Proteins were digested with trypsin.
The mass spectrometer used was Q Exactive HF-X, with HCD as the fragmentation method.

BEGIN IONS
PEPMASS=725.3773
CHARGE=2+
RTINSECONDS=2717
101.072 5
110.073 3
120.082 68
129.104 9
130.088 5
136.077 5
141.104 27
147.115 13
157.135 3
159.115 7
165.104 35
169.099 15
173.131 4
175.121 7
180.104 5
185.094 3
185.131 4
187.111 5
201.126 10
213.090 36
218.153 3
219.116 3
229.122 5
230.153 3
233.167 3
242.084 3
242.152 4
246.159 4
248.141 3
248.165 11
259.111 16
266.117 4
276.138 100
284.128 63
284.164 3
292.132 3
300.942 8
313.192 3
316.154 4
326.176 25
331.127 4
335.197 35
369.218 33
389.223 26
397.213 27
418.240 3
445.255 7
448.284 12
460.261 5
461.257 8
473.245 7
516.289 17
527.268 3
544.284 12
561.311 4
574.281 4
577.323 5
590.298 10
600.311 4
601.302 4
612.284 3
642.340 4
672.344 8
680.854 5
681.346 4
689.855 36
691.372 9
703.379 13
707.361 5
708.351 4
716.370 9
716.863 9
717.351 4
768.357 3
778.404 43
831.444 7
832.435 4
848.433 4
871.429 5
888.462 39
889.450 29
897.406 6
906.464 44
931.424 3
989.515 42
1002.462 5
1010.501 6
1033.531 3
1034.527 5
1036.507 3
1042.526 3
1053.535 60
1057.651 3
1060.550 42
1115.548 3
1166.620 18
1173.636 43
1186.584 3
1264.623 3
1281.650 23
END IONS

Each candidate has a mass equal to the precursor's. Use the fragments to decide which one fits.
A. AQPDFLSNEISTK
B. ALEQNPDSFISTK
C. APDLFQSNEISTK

C; APDLFQSNEISTK.

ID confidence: very high
Assignments:
* 147.115 = y1
* 248.165 = y2
* 335.197 = y3
* 448.284 = y4
* 577.323 = y5
* 691.372 = y6
* 778.404 = y7
* 906.464 = y8
* 1053.535 = y9
* 527.268 = y9++
* 1166.620 = y10
* 1281.650 = y11
* 689.855 = y12++
* 169.099 = b2
* 284.128 = b3
* 397.213 = b4
* 544.284 = b5
* 672.344 = b6
* 1002.462 = b9
* 1115.548 = b10
* 129.104 = y1-H2O
* 130.088 = y1-NH3
* 230.153 = y2-H2O
* 888.462 = y8-H2O
* 1036.507 = y9-NH3
* 1264.623 = y11-NH3
* 680.854 = y12-H2O++
* 681.346 = y12-NH3++
* 266.117 = b3-H2O
* 141.104 = a2
* 369.218 = a4
* 516.289 = a5
* 716.370 = p-H2O++
* 716.863 = p-NH3++
* 173.131 = int IS-CO
* 185.094 = int PD-CO
* 201.126 = int IS
* 213.090 = int PD
* 229.122 = int DL
* 248.141 = int FQ-CO
* 276.138 = int FQ
* 326.176 = int PDL
* 331.127 = int SNE
* 389.223 = int LFQ
* 473.245 = int PDLF
* 601.302 = int PDLFQ
* 101.072 = imm(Q)
* 120.082 = imm(F)